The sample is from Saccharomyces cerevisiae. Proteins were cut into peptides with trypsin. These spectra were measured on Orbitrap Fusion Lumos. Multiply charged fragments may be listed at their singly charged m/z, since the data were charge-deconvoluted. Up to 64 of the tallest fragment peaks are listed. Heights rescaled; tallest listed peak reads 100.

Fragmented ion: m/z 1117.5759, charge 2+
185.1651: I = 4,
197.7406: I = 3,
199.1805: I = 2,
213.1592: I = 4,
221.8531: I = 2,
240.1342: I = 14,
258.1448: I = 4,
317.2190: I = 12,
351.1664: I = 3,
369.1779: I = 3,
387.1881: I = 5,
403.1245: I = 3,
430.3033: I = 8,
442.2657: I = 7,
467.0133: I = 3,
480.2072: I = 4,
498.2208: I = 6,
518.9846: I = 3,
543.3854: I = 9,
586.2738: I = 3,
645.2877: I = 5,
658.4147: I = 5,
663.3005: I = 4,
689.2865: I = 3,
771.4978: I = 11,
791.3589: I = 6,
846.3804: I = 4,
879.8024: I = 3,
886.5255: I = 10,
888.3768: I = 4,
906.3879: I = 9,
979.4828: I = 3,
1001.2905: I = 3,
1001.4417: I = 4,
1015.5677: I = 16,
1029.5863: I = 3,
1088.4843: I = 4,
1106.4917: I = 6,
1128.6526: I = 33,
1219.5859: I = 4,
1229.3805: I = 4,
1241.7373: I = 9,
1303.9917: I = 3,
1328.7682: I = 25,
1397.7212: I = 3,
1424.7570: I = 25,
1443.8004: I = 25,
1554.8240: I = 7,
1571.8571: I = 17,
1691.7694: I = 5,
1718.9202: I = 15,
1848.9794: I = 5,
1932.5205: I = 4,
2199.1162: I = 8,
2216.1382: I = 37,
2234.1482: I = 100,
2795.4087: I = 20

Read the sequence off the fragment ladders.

Precursor m/z = 1117.5759, charge = 2+, neutral mass = 2233.137 Da.

y-ion series, C-terminus onward, starting at 19.018 (water plus a proton):
y ion 317.2190: +298.2012 = a gap (residues unknown)
y ion 430.3033: +113.0843 = L/I
y ion 543.3854: +113.0821 = L/I
y ion 658.4147: +115.0293 = D
y ion 771.4978: +113.0831 = L/I
y ion 886.5255: +115.0277 = D
y ion 1015.5677: +129.0422 = E
y ion 1128.6526: +113.0849 = L/I
y ion 1241.7373: +113.0847 = L/I
y ion 1328.7682: +87.0309 = S
y ion 1443.8004: +115.0322 = D
y ion 1571.8571: +128.0567 = Q
y ion 1718.9202: +147.0631 = F
Interval from the last y ion to the full peptide (MH+): 515.22 = a gap (residues unknown)

b ions: N-terminus first, starting mass one proton (1.007):
b2 258.1448: +257.1375 = a gap consistent with E + K, or R + T
b3 387.1881: +129.0433 = E
b5 663.3005: +276.1124 = a gap consistent with E + F
b6 791.3589: +128.0584 = Q
b7 906.3879: +115.0290 = D
b9 1106.4917: +200.1038 = a gap consistent with L/I + S, or T + V
b10 1219.5859: +113.0942 = L/I
b ion 1691.7694: +472.1835 = a gap (residues unknown)

Between the cleavages of b 387.1881 and y 1718.9202, by the precursor mass: 129.04 = E

Putting the steps together: <gap 257.1375>EEFQDSLLEDLDLL<gap 298.2012>. This is not a full sequence. L = Leu or Ile.

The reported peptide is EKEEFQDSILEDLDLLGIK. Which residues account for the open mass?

257.1375: EK, 257.138 by calculation
298.2012: GIK, 298.200 by calculation
The whole peptide comes to 2233.137 Da, against 2233.137 measured.

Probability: 99%
Peak annotations: 240.1342 [b2-H2O], 258.1448 [b2], 317.2190 [y3], 369.1779 [b3-H2O], 387.1881 [b3], 430.3033 [y4], 498.2208 [b4-H2O], 543.3854 [y5], 645.2877 [b5-H2O], 658.4147 [y6], 663.3005 [b5], 771.4978 [y7], 791.3589 [b6], 846.3804 [b14²⁺], 886.5255 [y8], 888.3768 [b7-H2O], 906.3879 [b7], 1015.5677 [y9], 1088.4843 [b9-H2O], 1106.4917 [b9], 1128.6526 [y10], 1219.5859 [b10], 1241.7373 [y11], 1328.7682 [y12], 1443.8004 [y13], 1554.8240 [y14-NH3], 1571.8571 [y14], 1691.7694 [b14], 1718.9202 [y15], 2234.1482 [parent]